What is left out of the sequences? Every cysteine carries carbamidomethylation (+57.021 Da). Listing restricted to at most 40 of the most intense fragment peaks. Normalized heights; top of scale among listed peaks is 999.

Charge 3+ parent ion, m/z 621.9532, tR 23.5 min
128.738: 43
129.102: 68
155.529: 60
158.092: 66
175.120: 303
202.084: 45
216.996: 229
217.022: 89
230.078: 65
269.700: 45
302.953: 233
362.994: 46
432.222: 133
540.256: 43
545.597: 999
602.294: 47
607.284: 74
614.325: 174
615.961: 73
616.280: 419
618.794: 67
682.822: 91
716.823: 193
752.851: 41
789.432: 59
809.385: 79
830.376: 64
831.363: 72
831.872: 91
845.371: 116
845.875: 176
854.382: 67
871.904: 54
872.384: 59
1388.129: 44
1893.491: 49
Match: NDNRQQFNSGRDQER
Chance of being right: 90%
Lower-ranked matches: none in contention
Mods: none
Monoisotopic mass: 1862.8368 Da
Share of listed intensity explained: 62%
Bond coverage: 5 of 14
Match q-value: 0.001
Taxon: Homo sapiens
Precursor neutral mass: 1862.838 Da
Residues whose order the peaks leave open: N1-D2, N3-R4, Q6-D12, Q13-E14
Labelled peaks: y1-NH3 158.092 | y1 175.120 | a2 202.084 | b2 230.078 | y3 432.222 | y13(3+) 545.597 | prec-NH3(3+) 616.280 | y10(2+) 618.794 | y11(2+) 682.822 | b12(2+) 716.823 | y13-NH3(2+) 809.385 | y7-NH3 830.376 | b14(2+) 845.371 | b14(2+) 13C 845.875

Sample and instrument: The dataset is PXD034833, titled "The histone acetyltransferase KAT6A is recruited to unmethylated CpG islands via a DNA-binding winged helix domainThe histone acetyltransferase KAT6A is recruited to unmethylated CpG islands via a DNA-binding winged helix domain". This sample is of Homo sapiens origin. Recorded for this sample: strain: HEK293; material: cells; extract: FLAG immunoprecipitation. The peptides come from proteins digested with trypsin. Setup: Q Exactive HF, HCD.